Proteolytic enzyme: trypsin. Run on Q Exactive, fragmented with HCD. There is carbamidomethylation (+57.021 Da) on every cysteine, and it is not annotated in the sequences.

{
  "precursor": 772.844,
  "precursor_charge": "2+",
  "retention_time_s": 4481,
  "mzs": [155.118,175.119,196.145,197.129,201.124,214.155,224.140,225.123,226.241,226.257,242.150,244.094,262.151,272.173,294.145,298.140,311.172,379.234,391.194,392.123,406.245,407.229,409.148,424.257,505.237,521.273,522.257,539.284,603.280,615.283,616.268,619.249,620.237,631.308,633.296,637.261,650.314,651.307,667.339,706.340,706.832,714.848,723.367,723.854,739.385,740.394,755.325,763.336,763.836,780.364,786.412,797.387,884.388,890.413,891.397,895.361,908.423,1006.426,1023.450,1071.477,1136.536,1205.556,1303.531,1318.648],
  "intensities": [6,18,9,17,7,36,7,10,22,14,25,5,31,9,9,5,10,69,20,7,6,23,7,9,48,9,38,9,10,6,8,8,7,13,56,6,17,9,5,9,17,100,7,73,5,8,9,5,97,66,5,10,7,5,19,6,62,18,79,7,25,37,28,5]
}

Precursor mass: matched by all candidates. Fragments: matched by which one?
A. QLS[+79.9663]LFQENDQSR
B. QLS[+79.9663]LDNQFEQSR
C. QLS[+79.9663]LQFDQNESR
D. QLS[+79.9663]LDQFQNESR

The answer is D, QLS[+79.9663]LDQFQNESR. b and y ions matched in the spectrum: 8 for A, 9 for B, 10 for C and 13 for D.

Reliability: confident, 99%
Assignments: 175.119 -> y1+, 214.155 -> a2+, 224.140 -> b2-H2O+, 225.123 -> b2-NH3+, 242.150 -> b2+, 244.094 -> int(DQ), 262.151 -> y2+, 311.172 -> b3-H3PO4+, 391.194 -> y3+, 392.123 -> b3-NH3+, 409.148 -> b3+, 424.257 -> b4-H3PO4+, 505.237 -> y4+, 539.284 -> b5-H3PO4+, 603.280 -> y10-H3PO4++, 615.283 -> y5-H2O+, 616.268 -> y5-NH3+, 619.249 -> b5-H2O+, 620.237 -> b5-NH3+, 633.296 -> y5+, 637.261 -> b5+, 667.339 -> b6-H3PO4+, 723.854 -> prec-H3PO4++, 763.336 -> y6-NH3+, 763.836 -> prec-H2O++, 780.364 -> y6+, 890.413 -> y7-H2O+, 891.397 -> y7-NH3+, 895.361 -> b7-NH3+, 908.423 -> y7+, 1006.426 -> y8-NH3+, 1023.450 -> y8+, 1136.536 -> y9+, 1205.556 -> y10-H3PO4+, 1303.531 -> y10+, 1318.648 -> y11-H3PO4+